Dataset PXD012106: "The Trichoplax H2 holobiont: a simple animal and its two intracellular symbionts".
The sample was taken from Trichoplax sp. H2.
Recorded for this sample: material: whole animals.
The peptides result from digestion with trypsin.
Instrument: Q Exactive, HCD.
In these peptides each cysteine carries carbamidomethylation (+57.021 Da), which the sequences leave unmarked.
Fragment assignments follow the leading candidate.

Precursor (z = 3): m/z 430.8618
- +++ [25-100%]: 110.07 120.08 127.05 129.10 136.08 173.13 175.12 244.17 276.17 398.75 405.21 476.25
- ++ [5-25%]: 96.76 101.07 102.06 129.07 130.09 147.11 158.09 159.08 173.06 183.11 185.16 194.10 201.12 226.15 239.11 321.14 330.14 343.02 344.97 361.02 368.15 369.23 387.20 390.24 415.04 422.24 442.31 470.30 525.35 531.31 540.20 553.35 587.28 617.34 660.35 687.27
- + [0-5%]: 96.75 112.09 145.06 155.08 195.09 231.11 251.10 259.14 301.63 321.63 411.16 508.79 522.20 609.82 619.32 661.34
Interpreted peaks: 101.07 is Imm-Q | 102.06 is Imm-E | 110.07 is Imm-H | 112.09 is Imm-R-NH3 | 120.08 is Imm-F | 145.06 is a2 | 158.09 is y1-NH3 | 173.06 is b2 | 175.12 is y1 | 194.10 is y3-H2O++ | 259.14 is y2-NH3 | 276.17 is y2 | 368.15 is int. THE | 387.20 is y3-H2O | 405.21 is y3 | 411.16 is b4 | 476.25 is y4 | 522.20 is b5-H2O | 540.20 is b5 | 587.28 is y5-NH3 | 687.27 is b6
Call: GDTHEFQAETR
Match confidence: 0.99
Other contenders: n/a
Calculated monoisotopic mass: 1289.5636 Da
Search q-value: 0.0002
Neutral mass: 1289.564 Da
Order not fixed by the main ion series: G1-D2, T3-H4